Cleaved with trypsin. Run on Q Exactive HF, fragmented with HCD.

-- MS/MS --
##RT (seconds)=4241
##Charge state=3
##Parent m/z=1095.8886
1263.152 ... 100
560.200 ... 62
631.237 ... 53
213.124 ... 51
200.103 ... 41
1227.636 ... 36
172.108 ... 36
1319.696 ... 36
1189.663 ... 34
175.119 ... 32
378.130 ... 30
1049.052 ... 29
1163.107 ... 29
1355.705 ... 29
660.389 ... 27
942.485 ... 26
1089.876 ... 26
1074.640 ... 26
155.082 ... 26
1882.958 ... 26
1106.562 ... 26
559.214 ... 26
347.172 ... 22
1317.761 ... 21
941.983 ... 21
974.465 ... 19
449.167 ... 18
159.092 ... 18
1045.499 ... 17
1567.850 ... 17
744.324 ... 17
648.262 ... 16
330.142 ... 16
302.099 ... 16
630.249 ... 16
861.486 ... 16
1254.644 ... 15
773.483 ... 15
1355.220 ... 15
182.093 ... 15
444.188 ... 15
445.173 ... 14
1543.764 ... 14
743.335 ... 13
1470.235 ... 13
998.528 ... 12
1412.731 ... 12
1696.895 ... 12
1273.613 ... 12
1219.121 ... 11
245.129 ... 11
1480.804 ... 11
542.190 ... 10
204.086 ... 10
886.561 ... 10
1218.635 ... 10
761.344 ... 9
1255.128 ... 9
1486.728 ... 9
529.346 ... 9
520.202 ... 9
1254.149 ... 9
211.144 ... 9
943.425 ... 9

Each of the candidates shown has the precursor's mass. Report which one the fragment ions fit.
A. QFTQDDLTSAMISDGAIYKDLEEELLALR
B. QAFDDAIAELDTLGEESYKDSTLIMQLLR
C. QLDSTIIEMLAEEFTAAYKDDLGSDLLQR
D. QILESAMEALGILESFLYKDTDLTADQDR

Result: B, QAFDDAIAELDTLGEESYKDSTLIMQLLR.

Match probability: 90%
Peaks accounted for: 1263.152 = y22^2, 560.200 = b5-NH3, 631.237 = b6-NH3, 200.103 = b2, 1227.636 = y21^2, 172.108 = a2, 1319.696 = y23^2, 1189.663 = y10, 175.119 = y1, 378.130 = internal-FDD, 1049.052 = y18^2, 1163.107 = y20^2, 660.389 = y5, 942.485 = y16^2 13C, 1089.876 = precursor-H2O^3, 1074.640 = y9, 1882.958 = y16, 1106.562 = y19^2, 559.214 = b5-H2O, 347.172 = b3, 1317.761 = y11, 941.983 = y16^2, 449.167 = internal-AFDD, 1567.850 = y13, 744.324 = b7-NH3, 648.262 = b6, 330.142 = b3-NH3, 302.099 = internal-DDA, 630.249 = b6-H2O, 1254.644 = y22-NH3^2, 773.483 = y6, 1355.220 = y24^2, 182.093 = b2-H2O, 444.188 = b4-H2O, 445.173 = b4-NH3, 1543.764 = y27^2, 743.335 = b7-H2O, 1470.235 = y26^2, 998.528 = y17^2, 1412.731 = y25^2, 1696.895 = y14, 1219.121 = y21-NH3^2, 1480.804 = y12, 886.561 = y7, 1218.635 = y21-H2O^2, 761.344 = b7, 529.346 = y4, 1254.149 = y22-H2O^2, 943.425 = b9-H2O